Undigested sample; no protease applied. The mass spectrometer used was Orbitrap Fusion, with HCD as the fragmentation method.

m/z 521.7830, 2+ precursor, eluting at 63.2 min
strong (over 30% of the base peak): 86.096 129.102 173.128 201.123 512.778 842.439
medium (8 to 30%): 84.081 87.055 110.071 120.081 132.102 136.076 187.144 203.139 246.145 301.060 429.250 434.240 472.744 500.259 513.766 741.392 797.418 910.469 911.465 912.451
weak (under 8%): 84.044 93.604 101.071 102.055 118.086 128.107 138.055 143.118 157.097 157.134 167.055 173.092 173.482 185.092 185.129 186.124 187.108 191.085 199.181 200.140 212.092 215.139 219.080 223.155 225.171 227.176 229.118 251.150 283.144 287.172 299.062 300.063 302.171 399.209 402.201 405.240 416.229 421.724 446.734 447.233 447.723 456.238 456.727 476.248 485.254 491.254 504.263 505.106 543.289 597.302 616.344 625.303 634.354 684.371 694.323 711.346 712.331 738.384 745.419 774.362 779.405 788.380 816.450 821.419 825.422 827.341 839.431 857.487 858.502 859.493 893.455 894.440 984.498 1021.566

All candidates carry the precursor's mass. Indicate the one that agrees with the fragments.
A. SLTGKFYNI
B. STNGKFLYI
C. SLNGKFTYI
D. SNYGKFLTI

Final answer: A, SLTGKFYNI. Ion matches (b and y): 13 for A, 3 for B, 7 for C and 3 for D.

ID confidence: very high
Peak labels: {"imm. L/I": 86.096, "a2": 173.128, "y7": 842.439, "p-H2O 2+": 512.778, "b2": 201.123, "y1": 132.102, "imm. K-NH3": 84.081, "b8": 911.465, "imm. Y": 136.076, "y6": 741.392, "imm. F": 120.081, "internal-LT-CO": 187.144, "y2": 246.145, "internal-TGKF": 434.240, "b7": 797.418, "imm. N": 87.055, "internal-GK": 186.124, "b8-H2O 2+": 447.233, "y7 2+": 421.724, "internal-TGK": 287.172, "b3": 302.171, "b8 2+": 456.238, "y2-NH3": 229.118, "internal-LT": 215.139, "b8-NH3": 894.440, "b6": 634.354, "b8-NH3 2+": 447.723, "b6-H2O": 616.344, "y7-NH3": 825.422, "b7-H2O": 779.405, "b8-H2O": 893.455, "y5": 684.371, "b7 2+": 399.209}